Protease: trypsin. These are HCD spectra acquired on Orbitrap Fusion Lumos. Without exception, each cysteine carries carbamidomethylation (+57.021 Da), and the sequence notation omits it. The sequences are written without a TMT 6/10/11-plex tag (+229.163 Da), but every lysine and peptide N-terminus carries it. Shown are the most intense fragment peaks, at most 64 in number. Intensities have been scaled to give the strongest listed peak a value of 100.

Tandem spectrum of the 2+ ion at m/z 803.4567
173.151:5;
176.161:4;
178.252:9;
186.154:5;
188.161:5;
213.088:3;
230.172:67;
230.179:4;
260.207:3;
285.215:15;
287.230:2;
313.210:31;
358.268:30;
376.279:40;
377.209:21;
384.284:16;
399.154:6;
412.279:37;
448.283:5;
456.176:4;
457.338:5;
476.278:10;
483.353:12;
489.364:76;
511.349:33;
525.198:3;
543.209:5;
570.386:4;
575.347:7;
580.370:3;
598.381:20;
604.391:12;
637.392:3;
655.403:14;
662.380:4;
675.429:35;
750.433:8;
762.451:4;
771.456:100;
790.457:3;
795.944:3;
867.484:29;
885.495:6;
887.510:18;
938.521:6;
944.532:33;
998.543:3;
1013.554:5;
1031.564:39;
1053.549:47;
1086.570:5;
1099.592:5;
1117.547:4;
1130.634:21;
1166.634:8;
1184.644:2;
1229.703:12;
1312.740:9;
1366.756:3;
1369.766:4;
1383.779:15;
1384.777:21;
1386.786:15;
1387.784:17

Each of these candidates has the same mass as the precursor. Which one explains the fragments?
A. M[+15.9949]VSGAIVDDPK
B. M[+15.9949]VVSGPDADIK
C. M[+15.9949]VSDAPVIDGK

B
Matches among the b and y ions: 5 for A, 15 for B and 5 for C.

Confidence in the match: 0.99
Fragment annotation: cleaved tag 230.17, y1-H2O 358.27, y1 376.28, b1 377.21, int PDAD 399.15, b2-CH4SO 412.28, a2 448.28, b2 476.28, y2 489.36, b3-CH4SO 511.35, b3 575.35, b4-CH4SO 598.38, y3 604.39, b5-CH4SO 655.40, b4 662.38, y4 675.43, precursor-CH4SO²⁺ 771.46, y5 790.46, b7-CH4SO 867.48, y6 887.51, b8-CH4SO 938.52, y7 944.53, y8-H2O 1013.55, y8 1031.56, b9-CH4SO 1053.55, b9 1117.55, y9 1130.63, b10-CH4SO 1166.63, y10 1229.70